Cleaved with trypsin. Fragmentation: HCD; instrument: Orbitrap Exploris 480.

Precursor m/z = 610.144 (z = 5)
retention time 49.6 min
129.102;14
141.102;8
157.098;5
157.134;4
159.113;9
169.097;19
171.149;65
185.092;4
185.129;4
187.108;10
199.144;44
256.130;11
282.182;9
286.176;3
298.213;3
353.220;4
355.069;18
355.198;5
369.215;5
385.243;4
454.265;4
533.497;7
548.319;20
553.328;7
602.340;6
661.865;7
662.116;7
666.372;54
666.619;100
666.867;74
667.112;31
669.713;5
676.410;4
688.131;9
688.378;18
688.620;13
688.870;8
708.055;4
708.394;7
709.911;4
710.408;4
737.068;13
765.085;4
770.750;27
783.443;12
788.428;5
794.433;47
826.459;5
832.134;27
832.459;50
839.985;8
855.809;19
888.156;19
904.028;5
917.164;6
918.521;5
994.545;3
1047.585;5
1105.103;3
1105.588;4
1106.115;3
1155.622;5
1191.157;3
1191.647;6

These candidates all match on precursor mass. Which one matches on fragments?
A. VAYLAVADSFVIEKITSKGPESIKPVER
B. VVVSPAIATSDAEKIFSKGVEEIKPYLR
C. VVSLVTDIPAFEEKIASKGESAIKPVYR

Choice B, VVVSPAIATSDAEKIFSKGVEEIKPYLR. Totals of matched b and y ions: 0 for A, 24 for B and 3 for C.

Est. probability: 0.99
Marked peaks: a2 at 171.149, b2 at 199.144, int(SPA) at 256.130, int(PAI) at 282.182, int(VVS) at 286.176, b3 at 298.213, int(PAIA) at 353.220, int(VSPA) at 355.198, int(SPAI) at 369.215, b4 at 385.243, int(PAIAT) at 454.265, y4 at 548.319, b6 at 553.328, y10^2+ at 602.340, y17^3+ at 669.713, y5 at 676.410, y18^3+ at 708.055, y18^3+ iso1 at 708.394, y12^2+ at 709.911, y12^2+ iso1 at 710.408, y19^3+ at 737.068, y20^3+ at 770.750, y13^2+ at 783.443, y21^3+ at 794.433, y22^3+ at 832.134, y14^2+ at 839.985, y23^3+ at 855.809, y24^3+ at 888.156, y15^2+ at 904.028, y25^3+ at 917.164, y8 at 1047.585, y19^2+ at 1105.103, y20^2+ at 1155.622, y21^2+ at 1191.157